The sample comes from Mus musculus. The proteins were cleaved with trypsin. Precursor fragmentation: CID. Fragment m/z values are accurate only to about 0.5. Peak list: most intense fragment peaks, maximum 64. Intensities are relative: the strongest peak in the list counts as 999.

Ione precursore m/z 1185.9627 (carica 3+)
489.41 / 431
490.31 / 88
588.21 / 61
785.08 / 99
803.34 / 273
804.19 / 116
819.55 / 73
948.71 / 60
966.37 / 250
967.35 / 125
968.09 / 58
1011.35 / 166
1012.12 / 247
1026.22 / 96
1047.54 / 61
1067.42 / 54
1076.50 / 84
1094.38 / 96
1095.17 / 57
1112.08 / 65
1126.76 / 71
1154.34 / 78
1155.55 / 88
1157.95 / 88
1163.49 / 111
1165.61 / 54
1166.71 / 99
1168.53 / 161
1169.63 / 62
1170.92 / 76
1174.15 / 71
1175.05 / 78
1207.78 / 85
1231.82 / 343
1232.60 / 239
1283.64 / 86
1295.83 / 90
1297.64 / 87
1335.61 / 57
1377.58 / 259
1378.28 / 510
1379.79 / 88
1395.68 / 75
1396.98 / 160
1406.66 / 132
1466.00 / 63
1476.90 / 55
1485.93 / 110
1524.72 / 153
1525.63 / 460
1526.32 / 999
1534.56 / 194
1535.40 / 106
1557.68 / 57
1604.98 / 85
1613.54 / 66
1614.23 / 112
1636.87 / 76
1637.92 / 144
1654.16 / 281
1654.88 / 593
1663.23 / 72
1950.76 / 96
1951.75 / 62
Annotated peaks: 489.41 -> y5 | 588.21 -> y6 | 966.37 -> y10 | 1094.38 -> y11 | 1207.78 -> y12 | 1335.61 -> y13 | 1154.34 -> b8 | 1395.68 -> b10 | 1636.87 -> b12 | 1950.76 -> b15 | 1011.35 -> b16++ | 1175.05 -> b19++ | 1231.82 -> b20++ | 1295.83 -> b21++ | 1613.54 -> b28++ | 1076.50 -> y11-H2O | 1396.98 -> b23-H2O++ | 1525.63 -> b26-H2O++ | 803.34 -> y9 or y16++ | 1377.58 -> b22++ or b10-H2O | 1534.56 -> y15 or b26++ | 490.31 -> y5 isotope | 967.35 -> y10 isotope | 1951.75 -> b15 isotope
Top hit: [TMT6plex]-ITPTQQQQQIQLDAQAAQQLQYGGTVGTVGR, 90%
PTMs: a TMT 6/10/11-plex tag on the N-terminus | Formula: C149[13C]4H252N45[15N]O51 | Error: +0.5 ppm | Intensity explained: 39% | Backbone bonds with an ion: 12 of 30 | Source protein: Toll-interacting protein (Tollip, Q9QZ06) | Position in protein: 24-54 | Organism: Mus musculus | Precursor neutral mass: 3554.866 Da